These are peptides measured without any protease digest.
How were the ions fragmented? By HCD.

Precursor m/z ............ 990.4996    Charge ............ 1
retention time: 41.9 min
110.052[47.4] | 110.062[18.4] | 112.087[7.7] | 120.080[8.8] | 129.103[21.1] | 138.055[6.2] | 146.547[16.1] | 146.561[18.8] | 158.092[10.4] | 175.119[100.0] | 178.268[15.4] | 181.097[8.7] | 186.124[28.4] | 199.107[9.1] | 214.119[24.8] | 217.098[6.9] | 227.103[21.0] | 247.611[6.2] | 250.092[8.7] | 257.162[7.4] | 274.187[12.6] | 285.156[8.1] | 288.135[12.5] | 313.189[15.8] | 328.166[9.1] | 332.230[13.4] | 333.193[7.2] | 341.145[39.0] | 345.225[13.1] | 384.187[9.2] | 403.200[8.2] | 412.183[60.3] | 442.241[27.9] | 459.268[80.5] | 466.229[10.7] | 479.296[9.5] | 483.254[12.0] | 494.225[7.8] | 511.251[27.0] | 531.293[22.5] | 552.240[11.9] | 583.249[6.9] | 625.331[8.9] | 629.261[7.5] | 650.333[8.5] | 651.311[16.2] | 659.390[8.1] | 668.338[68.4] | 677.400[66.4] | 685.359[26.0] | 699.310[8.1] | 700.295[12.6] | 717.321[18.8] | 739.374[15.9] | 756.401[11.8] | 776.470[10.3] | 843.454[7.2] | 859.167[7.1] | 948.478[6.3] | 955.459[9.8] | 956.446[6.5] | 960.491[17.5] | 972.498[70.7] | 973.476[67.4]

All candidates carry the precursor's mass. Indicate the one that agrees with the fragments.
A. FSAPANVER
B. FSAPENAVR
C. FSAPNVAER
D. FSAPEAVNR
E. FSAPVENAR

B, i.e. FSAPENAVR.

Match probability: 99%
Fragment annotation:
m/z 175.119: y1
m/z 274.187: y2
m/z 345.225: y3
m/z 459.268: y4
m/z 685.359: y6
m/z 756.401: y7
m/z 403.200: b4
m/z 717.321: b7
m/z 442.241: y4-NH3
m/z 668.338: y6-NH3
m/z 739.374: y7-NH3
m/z 629.261: b6-NH3
m/z 699.310: b7-H2O
m/z 700.295: b7-NH3
m/z 972.498: precursor-H2O
m/z 973.476: precursor-NH3
m/z 199.107: PE-CO internal
m/z 227.103: PE internal
m/z 285.156: NAV internal
m/z 341.145: PEN internal
m/z 412.183: APEN internal
m/z 511.251: PENAV internal
m/z 112.087: imm(R-NH3)
m/z 120.080: imm(F)